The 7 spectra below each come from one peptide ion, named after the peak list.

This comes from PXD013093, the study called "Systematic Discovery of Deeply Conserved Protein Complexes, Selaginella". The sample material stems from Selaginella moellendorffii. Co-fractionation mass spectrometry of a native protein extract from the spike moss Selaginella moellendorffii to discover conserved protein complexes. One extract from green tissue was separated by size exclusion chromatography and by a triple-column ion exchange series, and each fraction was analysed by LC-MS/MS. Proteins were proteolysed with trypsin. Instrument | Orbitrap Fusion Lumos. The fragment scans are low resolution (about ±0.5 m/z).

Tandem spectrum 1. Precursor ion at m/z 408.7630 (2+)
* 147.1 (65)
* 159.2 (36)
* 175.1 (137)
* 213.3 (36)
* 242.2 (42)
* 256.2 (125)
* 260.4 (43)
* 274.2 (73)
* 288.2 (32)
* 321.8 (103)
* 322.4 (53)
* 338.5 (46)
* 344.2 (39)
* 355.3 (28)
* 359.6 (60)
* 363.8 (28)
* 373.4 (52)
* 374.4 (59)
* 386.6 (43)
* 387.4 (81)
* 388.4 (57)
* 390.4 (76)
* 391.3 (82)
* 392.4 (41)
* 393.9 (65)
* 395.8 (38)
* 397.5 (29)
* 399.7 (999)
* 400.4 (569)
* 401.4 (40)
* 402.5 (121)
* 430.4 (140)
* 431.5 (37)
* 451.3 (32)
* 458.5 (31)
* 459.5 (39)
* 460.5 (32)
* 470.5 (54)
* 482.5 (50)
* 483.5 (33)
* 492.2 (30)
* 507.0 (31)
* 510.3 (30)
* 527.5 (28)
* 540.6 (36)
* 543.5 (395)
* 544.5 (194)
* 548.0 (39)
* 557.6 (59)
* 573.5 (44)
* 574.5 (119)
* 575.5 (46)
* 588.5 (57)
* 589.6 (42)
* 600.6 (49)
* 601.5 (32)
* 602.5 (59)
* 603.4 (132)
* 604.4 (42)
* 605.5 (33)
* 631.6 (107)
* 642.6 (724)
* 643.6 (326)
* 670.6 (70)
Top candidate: SSVLAVIK
How sure: 99%
Error: -0.3 ppm | Bonds covered: 6 of 7
Peak annotations: 399.7 parent-H2O 2+, 642.6 y6, 543.5 y5, 643.6 y6 iso1, 430.4 y4, 175.1 b2, 256.2 b3-H2O, 321.8 y6 2+, 387.4 b4, 274.2 b3, 670.6 b7, 557.6 b6, 260.4 y2, 431.5 y4 iso1, 458.5 b5

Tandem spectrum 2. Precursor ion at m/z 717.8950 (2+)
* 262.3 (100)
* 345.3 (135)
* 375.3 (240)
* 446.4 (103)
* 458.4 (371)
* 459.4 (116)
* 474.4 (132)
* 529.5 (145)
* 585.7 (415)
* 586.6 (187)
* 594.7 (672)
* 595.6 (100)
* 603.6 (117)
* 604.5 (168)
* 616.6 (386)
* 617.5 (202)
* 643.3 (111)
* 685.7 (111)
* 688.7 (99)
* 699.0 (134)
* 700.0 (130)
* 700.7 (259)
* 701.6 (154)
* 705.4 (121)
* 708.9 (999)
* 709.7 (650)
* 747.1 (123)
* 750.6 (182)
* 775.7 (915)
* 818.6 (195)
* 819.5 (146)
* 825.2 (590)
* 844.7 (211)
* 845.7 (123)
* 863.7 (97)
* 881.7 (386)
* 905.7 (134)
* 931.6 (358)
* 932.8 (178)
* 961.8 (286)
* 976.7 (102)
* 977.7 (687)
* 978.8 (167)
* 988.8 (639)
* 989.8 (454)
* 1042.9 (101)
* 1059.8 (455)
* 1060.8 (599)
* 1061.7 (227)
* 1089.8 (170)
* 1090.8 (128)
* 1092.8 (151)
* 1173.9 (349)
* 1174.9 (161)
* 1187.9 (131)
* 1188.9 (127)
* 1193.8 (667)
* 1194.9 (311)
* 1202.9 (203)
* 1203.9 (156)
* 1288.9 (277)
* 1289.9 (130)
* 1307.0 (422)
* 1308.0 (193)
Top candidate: KLTDNLFEVIDK
How sure: 99%
Error: -0.8 ppm | Bonds covered: 11 of 11 | Species: Selaginella moellendorffii
Peak annotations: 708.9 parent-H2O 2+, 977.7 y8, 1193.8 y10, 1060.8 b9, 1307.0 y11, 458.4 b4, 1173.9 b10, 1194.9 y10 iso1, 961.8 b8, 1288.9 b11, 375.3 y3, 1061.7 b9 iso1, 1308.0 y11 iso1, 750.6 y6, 978.8 y8 iso1, 1174.9 b10 iso1, 1092.8 y9, 474.4 y4, 1289.9 b11 iso1, 603.6 y5, 459.4 b4 iso1, 685.7 b6, 262.3 y2, 863.7 y7

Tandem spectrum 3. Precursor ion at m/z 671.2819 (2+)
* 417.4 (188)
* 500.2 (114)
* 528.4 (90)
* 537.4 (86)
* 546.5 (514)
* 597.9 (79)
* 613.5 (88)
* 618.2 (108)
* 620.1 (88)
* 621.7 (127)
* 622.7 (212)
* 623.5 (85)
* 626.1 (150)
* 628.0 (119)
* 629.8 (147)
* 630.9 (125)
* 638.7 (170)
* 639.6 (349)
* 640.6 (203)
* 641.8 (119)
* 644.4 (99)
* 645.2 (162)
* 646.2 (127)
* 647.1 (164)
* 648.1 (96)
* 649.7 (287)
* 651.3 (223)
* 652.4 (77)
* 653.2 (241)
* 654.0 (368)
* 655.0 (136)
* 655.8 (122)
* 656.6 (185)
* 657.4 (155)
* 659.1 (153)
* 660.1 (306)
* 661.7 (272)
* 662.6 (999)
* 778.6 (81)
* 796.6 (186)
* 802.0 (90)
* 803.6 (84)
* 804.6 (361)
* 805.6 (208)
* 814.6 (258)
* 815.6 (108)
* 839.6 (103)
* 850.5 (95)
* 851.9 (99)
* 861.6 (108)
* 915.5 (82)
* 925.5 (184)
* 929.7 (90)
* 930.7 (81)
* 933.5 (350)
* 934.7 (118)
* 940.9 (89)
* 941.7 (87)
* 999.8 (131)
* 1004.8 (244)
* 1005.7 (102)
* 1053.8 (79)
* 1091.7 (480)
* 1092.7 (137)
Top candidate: SYSAEEEEQGGR
How sure: 99%
Error: +0.9 ppm | Bonds covered: 8 of 11 | Species: Selaginella moellendorffii
Peak annotations: 662.6 parent-H2O 2+, 546.5 y5, 1091.7 y10, 804.6 y7, 933.5 y8, 1004.8 y9, 805.6 y7 iso1, 417.4 y4, 925.5 b8, 1092.7 y10 iso1, 628.0 y11 2+, 934.7 y8 iso1, 1005.7 y9 iso1, 915.5 y8-H2O, 1053.8 b9

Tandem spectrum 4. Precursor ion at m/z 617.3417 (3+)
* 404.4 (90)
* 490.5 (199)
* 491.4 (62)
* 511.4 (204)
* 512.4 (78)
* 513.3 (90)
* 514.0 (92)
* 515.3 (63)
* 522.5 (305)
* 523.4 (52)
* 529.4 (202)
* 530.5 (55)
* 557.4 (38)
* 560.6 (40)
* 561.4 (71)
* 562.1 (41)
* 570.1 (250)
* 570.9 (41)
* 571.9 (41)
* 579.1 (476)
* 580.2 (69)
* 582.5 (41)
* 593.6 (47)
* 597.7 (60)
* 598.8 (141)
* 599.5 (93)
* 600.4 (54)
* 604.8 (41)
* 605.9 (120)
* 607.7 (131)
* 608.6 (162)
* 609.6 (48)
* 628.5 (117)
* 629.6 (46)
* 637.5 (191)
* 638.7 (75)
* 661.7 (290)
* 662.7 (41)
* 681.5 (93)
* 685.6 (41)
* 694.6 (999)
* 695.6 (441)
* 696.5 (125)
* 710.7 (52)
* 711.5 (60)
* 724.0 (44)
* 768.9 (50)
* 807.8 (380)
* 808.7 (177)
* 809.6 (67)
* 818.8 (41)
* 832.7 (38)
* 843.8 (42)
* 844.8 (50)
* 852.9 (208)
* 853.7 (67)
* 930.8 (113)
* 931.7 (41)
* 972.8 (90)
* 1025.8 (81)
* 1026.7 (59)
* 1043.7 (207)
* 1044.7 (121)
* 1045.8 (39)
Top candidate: ESVNVSLSNLLGFPFVK
How sure: 99%
Error: +2.5 ppm | Bonds covered: 5 of 16 | Species: Selaginella moellendorffii
Peak annotations: 694.6 y6, 579.1 b11 2+, 695.6 y6 iso1, 807.8 y7, 522.5 b10 2+, 661.7 y12 2+, 570.1 b11-H2O 2+, 1043.7 b10, 511.4 b5-H2O, 529.4 b5, 490.5 y4, 637.5 y5, 808.7 y7 iso1, 607.7 b12 2+, 1044.7 b10 iso1, 404.4 y7 2+, 638.7 y5 iso1, 491.4 y4 iso1, 530.5 b5 iso1

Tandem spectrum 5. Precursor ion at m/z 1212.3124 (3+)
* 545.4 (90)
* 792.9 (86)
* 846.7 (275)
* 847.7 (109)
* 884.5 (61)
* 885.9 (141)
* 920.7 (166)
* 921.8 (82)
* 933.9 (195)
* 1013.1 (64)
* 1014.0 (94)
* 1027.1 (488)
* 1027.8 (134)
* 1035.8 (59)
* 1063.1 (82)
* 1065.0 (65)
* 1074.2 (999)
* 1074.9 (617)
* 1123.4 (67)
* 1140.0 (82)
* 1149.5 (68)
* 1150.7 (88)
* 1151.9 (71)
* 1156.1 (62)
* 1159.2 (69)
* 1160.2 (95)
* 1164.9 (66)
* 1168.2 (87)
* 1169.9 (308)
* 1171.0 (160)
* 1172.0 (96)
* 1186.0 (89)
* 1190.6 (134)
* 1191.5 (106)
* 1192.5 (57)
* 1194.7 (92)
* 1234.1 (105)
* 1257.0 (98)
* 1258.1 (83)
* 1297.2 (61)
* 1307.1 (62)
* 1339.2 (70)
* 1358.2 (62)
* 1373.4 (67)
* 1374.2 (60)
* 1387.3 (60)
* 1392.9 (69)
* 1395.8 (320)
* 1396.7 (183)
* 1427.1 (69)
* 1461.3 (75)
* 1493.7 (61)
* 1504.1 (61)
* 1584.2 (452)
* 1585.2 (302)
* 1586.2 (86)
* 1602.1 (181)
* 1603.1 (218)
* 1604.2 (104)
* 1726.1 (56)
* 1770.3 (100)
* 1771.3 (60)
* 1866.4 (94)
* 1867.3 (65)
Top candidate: GKPVSESVIIVHYIDEVWPETSPLLPQDAFLR
How sure: 90%
Error: +1.9 ppm | Bonds covered: 7 of 31 | Species: Selaginella moellendorffii
Peak annotations: 1584.2 y14 or y27 2+, 1169.9 y10, 846.7 y7, 933.9 b17 2+, 1171.0 y10 iso1, 885.9 y15 2+, 1190.6 b21 2+, 847.7 y7 iso1, 1234.1 b22 2+, 1770.3 y15, 1257.0 y11, 1866.4 b17, 792.9 y14 2+, 1258.1 y11 iso1, 1140.0 b20 2+, 1339.2 b24 2+, 1392.9 b13-NH3, 1867.3 b17 iso1, 1771.3 y15 iso1

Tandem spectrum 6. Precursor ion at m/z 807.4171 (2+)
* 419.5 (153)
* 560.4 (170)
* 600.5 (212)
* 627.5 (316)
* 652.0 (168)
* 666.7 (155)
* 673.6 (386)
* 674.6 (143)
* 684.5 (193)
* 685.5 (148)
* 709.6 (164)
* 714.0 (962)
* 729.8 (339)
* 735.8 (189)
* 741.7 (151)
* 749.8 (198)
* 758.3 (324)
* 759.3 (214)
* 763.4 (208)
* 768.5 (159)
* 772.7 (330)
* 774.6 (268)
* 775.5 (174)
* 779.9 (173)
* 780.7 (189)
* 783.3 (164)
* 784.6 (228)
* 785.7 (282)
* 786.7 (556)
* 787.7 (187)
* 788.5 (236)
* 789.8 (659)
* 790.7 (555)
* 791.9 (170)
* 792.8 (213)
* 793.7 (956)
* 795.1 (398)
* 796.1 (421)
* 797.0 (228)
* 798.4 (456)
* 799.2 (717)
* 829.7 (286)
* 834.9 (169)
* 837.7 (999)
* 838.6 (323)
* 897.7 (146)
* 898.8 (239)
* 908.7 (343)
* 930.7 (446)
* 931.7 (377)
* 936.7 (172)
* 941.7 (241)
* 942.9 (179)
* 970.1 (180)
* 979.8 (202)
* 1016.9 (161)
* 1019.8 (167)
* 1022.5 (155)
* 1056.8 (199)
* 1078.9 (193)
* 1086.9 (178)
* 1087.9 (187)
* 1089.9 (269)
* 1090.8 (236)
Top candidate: GVQQDGVTGVLEANAR
How sure: 90%
Error: +1.7 ppm | Bonds covered: 7 of 15
Peak annotations: 798.4 parent-H2O 2+, 930.7 y9, 673.6 y6, 729.8 y14 2+, 772.7 y7, 829.7 y8, 785.7 b8, 941.7 b10, 684.5 b7, 1086.9 y11, 560.4 y5, 674.6 y6 iso1

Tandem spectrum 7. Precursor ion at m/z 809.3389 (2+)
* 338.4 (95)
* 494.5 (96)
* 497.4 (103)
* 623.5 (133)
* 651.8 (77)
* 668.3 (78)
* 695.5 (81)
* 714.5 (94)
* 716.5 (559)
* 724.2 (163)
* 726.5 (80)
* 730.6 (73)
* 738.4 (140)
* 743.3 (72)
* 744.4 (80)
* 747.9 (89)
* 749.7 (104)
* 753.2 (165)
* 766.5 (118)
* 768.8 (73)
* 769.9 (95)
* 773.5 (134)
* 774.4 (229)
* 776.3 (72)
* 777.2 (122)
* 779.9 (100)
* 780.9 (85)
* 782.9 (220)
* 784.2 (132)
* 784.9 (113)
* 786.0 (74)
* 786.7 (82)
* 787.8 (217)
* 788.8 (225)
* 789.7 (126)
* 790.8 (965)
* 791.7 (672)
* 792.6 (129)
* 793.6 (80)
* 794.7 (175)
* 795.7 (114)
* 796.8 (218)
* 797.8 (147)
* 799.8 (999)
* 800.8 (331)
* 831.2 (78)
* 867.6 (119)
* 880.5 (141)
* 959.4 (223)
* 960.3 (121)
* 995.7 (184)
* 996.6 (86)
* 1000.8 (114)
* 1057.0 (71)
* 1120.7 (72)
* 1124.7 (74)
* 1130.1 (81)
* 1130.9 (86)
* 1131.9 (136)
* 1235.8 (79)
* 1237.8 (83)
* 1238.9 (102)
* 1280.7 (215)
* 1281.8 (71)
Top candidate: [+42.0106]-ADSSGYQEDEGVYR
How sure: 90%
Error: +2.6 ppm | Bonds covered: 6 of 13
Peak annotations: 799.8 parent-H2O 2+, 1280.7 b12, 995.7 y8, 753.2 y13 2+, 880.5 b8, 738.4 y6, 623.5 b6 or y5, 867.6 y7, 494.5 y4, 338.4 y2, 996.6 y8 iso1, 1124.7 b10, 1281.8 b12 iso1